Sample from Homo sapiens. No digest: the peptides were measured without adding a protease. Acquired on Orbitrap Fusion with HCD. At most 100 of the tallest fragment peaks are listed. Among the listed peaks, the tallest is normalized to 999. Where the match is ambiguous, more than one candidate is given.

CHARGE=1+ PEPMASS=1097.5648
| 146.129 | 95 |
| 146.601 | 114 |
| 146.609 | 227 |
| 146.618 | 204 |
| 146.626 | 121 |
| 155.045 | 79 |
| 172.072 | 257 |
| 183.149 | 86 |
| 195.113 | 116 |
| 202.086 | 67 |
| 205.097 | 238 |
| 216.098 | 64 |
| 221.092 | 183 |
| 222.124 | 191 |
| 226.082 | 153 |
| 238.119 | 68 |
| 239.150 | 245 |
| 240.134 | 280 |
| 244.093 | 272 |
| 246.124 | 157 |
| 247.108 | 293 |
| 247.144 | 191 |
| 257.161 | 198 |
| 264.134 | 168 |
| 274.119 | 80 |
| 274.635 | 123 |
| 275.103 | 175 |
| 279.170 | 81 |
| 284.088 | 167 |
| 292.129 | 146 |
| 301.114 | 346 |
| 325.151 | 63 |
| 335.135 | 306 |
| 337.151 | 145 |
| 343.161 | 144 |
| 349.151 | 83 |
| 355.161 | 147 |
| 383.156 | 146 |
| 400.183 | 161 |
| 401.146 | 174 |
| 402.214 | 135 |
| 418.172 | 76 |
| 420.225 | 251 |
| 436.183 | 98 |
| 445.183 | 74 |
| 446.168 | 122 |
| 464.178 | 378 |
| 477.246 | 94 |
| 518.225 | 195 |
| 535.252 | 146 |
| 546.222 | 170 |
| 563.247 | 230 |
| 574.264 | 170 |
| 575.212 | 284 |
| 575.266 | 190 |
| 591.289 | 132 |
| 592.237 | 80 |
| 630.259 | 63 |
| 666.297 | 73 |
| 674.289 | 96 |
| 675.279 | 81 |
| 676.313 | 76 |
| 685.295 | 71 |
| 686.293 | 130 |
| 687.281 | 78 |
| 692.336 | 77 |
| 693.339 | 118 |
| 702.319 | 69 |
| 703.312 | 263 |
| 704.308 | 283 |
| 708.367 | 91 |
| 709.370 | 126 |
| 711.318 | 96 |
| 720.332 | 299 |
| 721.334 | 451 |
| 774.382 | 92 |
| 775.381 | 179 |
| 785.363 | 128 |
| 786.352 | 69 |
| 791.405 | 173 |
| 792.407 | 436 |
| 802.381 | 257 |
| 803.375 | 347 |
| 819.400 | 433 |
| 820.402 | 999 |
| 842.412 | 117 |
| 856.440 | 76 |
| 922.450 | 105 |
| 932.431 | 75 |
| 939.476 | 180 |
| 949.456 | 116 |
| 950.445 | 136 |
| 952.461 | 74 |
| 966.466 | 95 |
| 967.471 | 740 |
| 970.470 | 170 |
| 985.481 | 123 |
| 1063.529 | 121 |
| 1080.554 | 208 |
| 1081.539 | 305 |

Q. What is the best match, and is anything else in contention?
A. KQYGNEVFL
How sure: 0.99
Other contenders: none close

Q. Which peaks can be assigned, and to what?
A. 819.40 b7 | 720.33 b6 | 802.38 b7-NH3 | 420.23 b3 | 257.16 b2 | 791.41 a7 | 574.26 b5-NH3 | 591.29 b5 | 966.47 b8 | 477.25 b4 | 279.17 y2 | 692.34 a6 | 702.32 b6-H2O

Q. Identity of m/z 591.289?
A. m/z 591.289 is due to b5, that is, the first 5 residues (KQYGN), charge 1+.

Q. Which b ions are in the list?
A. b2, b3, b4, b5, b6, b7 and b8.

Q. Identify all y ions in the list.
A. y2.

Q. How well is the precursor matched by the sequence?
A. +2.0 ppm, based on a calculated m/z of 1097.5626.